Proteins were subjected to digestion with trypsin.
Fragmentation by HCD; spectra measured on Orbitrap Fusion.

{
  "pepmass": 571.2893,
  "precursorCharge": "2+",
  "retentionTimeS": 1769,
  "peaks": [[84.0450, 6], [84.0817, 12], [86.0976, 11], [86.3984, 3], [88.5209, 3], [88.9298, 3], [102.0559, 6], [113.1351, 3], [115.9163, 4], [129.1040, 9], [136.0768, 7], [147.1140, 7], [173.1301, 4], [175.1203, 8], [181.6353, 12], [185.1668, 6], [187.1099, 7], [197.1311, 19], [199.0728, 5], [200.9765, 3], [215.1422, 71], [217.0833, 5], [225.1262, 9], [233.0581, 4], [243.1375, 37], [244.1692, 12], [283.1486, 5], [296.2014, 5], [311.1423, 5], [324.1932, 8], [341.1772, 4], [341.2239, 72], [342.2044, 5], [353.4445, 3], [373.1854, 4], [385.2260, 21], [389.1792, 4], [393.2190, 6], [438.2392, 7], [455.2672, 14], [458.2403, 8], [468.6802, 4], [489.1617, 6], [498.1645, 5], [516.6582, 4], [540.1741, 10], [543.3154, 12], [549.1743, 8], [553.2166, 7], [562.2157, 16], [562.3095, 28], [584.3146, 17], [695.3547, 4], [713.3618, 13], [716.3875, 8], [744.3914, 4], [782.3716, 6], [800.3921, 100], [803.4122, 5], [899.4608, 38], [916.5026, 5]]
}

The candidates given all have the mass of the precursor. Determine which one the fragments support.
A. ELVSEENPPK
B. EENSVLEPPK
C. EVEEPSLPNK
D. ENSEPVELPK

Option: A; peptide: ELVSEENPPK. The matched b and y ions number 9 for A, 4 for B, 1 for C and 2 for D.

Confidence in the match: almost certain
Peak identities: 84.0450 imm. E-H2O; 84.0817 imm. K-NH3; 86.0976 imm. L/I; 102.0559 a1; 129.1040 y1-H2O; 147.1140 y1; 187.1099 internal-VS; 199.0728 internal-SE-H2O; 215.1422 a2; 217.0833 internal-SE; 225.1262 b2-H2O; 243.1375 b2; 244.1692 y2; 324.1932 b3-H2O; 341.2239 y3; 342.2044 b3; 438.2392 y4-NH3; 455.2672 y4; 584.3146 y5; 695.3547 y6-H2O; 713.3618 y6; 782.3716 y7-H2O; 800.3921 y7; 899.4608 y8